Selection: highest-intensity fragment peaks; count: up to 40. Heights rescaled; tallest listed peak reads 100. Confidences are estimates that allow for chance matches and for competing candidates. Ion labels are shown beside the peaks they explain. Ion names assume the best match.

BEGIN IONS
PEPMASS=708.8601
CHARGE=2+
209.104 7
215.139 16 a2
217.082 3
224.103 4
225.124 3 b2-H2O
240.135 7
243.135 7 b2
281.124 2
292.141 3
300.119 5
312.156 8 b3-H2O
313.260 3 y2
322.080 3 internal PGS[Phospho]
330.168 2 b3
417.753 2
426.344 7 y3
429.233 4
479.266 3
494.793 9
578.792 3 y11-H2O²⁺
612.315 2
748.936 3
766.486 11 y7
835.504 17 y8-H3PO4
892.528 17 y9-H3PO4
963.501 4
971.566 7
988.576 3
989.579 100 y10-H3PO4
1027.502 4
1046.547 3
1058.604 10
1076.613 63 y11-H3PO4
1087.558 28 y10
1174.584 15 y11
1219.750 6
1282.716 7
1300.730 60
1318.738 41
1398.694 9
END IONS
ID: EISPGS[Phospho]GPGEIR[Label:13C(6)]K[Label:2H(4)] (0.99)
Molecular formula: C50[13C]6H92[2H]4N17O23P
Calculated mass: 1415.7055 Da
Precursor mass error: +0.1 ppm
From protein: Band 4.1-like protein 2 (EPB41L2, O43491)
Location: 713-725
Organism: Homo sapiens
Order taken from the database: E1-I2, P4-S6, G7-E10, R12-K13

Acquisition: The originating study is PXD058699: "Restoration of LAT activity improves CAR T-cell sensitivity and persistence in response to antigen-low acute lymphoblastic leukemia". Organism(s): Homo sapiens. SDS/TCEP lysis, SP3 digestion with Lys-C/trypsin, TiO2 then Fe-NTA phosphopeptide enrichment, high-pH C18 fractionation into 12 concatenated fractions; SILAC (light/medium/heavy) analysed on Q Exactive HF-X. The proteins underwent trypsin digestion. Mass spectrometer used: Q Exactive HF-X. Fragment peaks have been charge-reduced to 1+ wherever their charge could be determined.